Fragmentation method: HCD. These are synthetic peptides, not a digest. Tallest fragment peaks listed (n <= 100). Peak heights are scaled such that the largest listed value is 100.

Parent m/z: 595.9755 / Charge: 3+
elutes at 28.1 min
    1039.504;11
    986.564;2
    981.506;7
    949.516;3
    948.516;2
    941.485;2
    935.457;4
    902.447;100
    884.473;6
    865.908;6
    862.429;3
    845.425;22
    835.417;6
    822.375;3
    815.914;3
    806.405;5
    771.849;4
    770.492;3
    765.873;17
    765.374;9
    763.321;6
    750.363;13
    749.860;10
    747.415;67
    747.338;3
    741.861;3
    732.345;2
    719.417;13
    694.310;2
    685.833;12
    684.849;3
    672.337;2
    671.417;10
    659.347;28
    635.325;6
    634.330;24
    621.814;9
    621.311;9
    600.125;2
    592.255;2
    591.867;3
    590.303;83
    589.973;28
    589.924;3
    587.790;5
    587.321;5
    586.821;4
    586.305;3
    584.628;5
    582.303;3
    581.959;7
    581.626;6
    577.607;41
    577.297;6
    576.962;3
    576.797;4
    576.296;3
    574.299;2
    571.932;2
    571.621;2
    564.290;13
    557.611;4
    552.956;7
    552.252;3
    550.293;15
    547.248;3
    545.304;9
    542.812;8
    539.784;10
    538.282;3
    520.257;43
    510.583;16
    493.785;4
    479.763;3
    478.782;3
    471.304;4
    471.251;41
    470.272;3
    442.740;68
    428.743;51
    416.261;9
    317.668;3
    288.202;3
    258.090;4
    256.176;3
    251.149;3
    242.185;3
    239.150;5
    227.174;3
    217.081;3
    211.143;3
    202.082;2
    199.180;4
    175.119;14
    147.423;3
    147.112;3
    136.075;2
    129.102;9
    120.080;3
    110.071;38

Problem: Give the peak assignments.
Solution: y1 +R (175.119), y2 +L (288.202), y3 +Q (416.261), y4 +E (545.304), y5 +N (659.347), y6 +W (845.425), y7 +G (902.447), y8 +H (1039.504), y8 2+ (520.257), y9 2+ +L (576.797), y12 2+ +YSQ (765.873), b2 +VR (256.176), b5 +YSQ (634.330), b5 2+ (317.668), b6 +L (747.415), b7 +H (884.473), b7 2+ (442.740), b8 +G (941.485), b8 2+ (471.251), b9 2+ +W (564.290), b10 2+ +N (621.311), b11 2+ +E (685.833), b12 2+ +Q (749.860), b13 2+ +L (806.405), y13-NH3 2+ (835.417), b2-NH3 (239.150), b2-NH3 2+ (120.080), a6 (719.417), precursor-H2O 3+ (589.973), precursor-NH3 3+ (590.303), LH internal (251.149), immonium H (110.071), immonium Y (136.075), y9 2+ M+1 (577.297), b10 2+ M+1 (621.814), b12 2+ M+1 (750.363)

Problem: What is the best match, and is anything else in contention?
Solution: {"VRYSQLHGWNEQLR": "99%"}

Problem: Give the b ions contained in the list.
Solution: b2, b5, b6, b7, b8, b9, b10, b11, b12 and b13.

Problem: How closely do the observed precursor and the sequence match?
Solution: Theoretical m/z = 595.9763, thus error = -1.3 ppm.

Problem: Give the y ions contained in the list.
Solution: y1, y2, y3, y4, y5, y6, y7, y8, y9 and y12.